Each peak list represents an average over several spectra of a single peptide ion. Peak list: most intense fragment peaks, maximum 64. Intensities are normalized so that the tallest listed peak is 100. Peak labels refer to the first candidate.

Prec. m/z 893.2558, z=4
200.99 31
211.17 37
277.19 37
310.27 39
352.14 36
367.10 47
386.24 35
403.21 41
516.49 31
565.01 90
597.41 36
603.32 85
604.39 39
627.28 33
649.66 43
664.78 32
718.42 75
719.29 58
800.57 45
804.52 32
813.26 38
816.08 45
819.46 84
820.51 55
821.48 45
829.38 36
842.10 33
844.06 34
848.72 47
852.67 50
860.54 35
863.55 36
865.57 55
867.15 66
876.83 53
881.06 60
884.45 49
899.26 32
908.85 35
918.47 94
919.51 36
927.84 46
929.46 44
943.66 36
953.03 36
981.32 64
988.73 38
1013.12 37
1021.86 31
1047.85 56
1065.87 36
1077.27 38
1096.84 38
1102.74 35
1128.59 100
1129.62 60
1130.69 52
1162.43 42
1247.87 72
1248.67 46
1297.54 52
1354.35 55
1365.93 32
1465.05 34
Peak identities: b3 = 352.14, y3 = 403.21, y4 or y9 2+ = 516.49, y5 = 603.32, y5 isotope = 604.39, y17 3+ = 627.28, y6 = 718.42, y7 = 819.46, y7 isotope = 820.51, y8 = 918.47, y8 isotope = 919.51, b18 2+ = 981.32, y20 2+ = 1096.84, y10 = 1128.59, y10 isotope = 1129.62
Assignment: GFFEPSSILVSTLVLTLRPTGLLPLVTDSLPMR
Confidence: 90%
PTMs: none; Theoretical neutral mass: 3568.9943 Da; Protein match: Cell division protein FtsP (ftsP, P26648); Position in protein: 307-339; Stretches of unproven order: G1-F3, E4-L13, V14-T16, L17-R18, P19-L23, P24-L25, S29-L30, P31-R33

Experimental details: Organism(s): Escherichia coli. Fragmentation: HCD. Low-resolution MS/MS; allow 0.5 m/z on fragment masses.